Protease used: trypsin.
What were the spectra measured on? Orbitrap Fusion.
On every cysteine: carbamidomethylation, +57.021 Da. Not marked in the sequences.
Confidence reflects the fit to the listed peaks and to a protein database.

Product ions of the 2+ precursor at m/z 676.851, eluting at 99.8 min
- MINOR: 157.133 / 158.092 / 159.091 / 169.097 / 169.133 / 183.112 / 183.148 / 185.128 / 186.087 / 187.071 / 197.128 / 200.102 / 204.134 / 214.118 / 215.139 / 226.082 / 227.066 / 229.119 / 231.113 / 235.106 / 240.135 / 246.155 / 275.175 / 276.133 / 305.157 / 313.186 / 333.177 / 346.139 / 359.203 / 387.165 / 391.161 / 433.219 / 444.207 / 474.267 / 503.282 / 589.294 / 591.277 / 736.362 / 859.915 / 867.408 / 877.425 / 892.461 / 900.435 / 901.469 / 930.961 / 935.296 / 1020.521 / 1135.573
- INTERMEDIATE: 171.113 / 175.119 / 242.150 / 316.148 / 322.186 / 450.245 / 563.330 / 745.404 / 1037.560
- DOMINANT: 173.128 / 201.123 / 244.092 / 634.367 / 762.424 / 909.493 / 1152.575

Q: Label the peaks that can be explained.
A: 175.119 = y1 +R, 322.186 = y2 +F, 450.245 = y3 +Q, 563.330 = y4 +L, 634.367 = y5 +A, 762.424 = y6 +Q, 909.493 = y7 +F, 1037.560 = y8 +Q, 1152.575 = y9 +D, 201.123 = b2 +SI, 316.148 = b3 +D, 444.207 = b4 +Q, 591.277 = b5 +F, 158.092 = y1-NH3, 305.157 = y2-NH3, 433.219 = y3-NH3, 745.404 = y6-NH3, 892.461 = y7-NH3, 1020.521 = y8-NH3, 183.112 = b2-H2O, 173.128 = a2, 157.133 = AL-CO internal, 185.128 = AL internal, 200.102 = QA internal, 229.119 = ID internal, 242.150 = LQ internal, 244.092 = DQ internal, 276.133 = QF internal, 313.186 = QAL internal, 391.161 = DQF internal

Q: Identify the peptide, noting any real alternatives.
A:
1) SIDQFQALQFR, confident, 99%